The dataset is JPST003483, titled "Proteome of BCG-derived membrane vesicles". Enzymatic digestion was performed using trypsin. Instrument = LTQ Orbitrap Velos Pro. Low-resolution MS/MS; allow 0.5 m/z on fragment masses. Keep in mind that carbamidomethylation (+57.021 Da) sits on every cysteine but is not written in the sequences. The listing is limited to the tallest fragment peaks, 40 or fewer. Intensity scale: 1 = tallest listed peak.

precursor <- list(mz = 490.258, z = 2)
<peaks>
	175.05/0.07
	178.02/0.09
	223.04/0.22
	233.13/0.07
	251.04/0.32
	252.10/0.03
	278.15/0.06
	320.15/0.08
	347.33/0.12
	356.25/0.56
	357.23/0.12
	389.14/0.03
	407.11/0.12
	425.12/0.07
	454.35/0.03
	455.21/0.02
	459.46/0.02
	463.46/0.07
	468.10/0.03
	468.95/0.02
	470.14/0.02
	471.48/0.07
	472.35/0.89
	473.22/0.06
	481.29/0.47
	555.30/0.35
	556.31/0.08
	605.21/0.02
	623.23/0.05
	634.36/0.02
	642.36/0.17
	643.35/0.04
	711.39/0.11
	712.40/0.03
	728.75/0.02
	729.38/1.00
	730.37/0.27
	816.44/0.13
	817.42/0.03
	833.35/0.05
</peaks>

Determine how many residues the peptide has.
Residue count: 9.

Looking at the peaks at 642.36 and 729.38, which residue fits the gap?
They sit 87.02 apart, and that matches serine (S) (residue mass 87.03).

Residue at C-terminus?
Lysine (K)

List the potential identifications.
YSSSPTPLK
Certainty: 0.99
Not ruled out: none

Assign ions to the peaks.
- y7, 729.38
- y7-H2O(2+), 356.25
- precursor-H2O(2+), 481.29
- y5, 555.30
- b2, 251.04
- y7 isotope, 730.37
- a2, 223.04
- y6, 642.36
- y8, 816.44
- b4-H2O, 407.11
- y3, 357.23
- y7-H2O, 711.39
- b3-H2O, 320.15
- y5 isotope, 556.31
- b2-H2O, 233.13
- b4, 425.12
- y5(2+), 278.15
- b6, 623.23
- b8, 833.35
- y6 isotope, 643.35
- y8 isotope, 817.42
- b6-H2O, 605.21

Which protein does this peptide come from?
Probable arabinosyltransferase C (embC, P9WNL5), residues 222 to 230.